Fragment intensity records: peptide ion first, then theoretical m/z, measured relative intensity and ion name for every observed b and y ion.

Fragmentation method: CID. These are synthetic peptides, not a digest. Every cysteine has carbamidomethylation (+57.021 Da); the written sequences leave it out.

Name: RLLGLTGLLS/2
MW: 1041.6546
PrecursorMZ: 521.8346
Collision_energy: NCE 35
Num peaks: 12
219.134 70 y2
383.277 20 b3
389.239 20 y4
412.771 290 b8++
469.313 999 b9++
490.287 60 y5
553.382 70 b5
654.430 40 b6
660.393 10 y7
711.451 40 b7
824.535 370 b8
937.619 20 b9

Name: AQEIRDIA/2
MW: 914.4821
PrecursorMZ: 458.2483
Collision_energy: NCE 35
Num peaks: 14
200.103 190 b2
203.139 10 y2
329.146 100 b3
357.182 70 b6++
358.701 10 y6++
413.725 999 b7++
422.730 70 y7++
442.230 40 b4
474.267 60 y4
587.351 130 y5
598.331 40 b5
713.358 90 b6
716.394 440 y6
826.442 40 b7

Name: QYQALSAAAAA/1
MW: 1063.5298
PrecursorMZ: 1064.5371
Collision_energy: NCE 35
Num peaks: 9
574.320 30 y7
604.309 30 b5
645.357 30 y8
691.341 20 b6
762.378 70 b7
773.415 120 y9
833.415 200 b8
904.452 509 b9
975.489 999 b10

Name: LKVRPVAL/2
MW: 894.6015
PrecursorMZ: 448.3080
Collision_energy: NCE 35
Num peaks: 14
132.102 20 y1
203.139 50 y2
242.186 180 b2
341.255 60 b3
347.242 60 b6++
382.761 320 b7++
391.766 340 y7++
399.260 60 y4
497.356 80 b4
555.361 170 y5
654.430 999 y6
693.477 120 b6
764.514 130 b7
782.525 30 y7

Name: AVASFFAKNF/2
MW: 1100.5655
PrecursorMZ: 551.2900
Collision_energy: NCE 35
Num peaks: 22
166.086 130 y1
171.113 150 b2
242.150 130 b3
280.129 430 y2
329.182 130 b4
387.203 100 y6++
408.224 380 y3
411.729 50 b8++
430.719 40 y7++
466.237 300 y8++
468.751 480 b9++
476.250 340 b5
479.261 430 y4
515.771 130 y9++
623.319 250 b6
626.330 909 y5
694.356 400 b7
773.398 390 y6
822.451 899 b8
860.430 440 y7
931.467 779 y8
936.494 999 b9

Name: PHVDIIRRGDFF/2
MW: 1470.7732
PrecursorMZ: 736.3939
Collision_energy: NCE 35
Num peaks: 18
235.119 100 b2
334.187 30 b3
449.214 120 b4
494.296 30 b8++
512.290 120 y8++
522.807 20 b9++
562.298 30 b5
569.804 30 y9++
580.320 999 b10++
619.338 40 y10++
641.304 50 y5
653.854 190 b11++
675.382 20 b6
687.867 40 y11++
831.484 30 b7
910.489 10 y7
1023.573 170 y8
1138.600 10 y9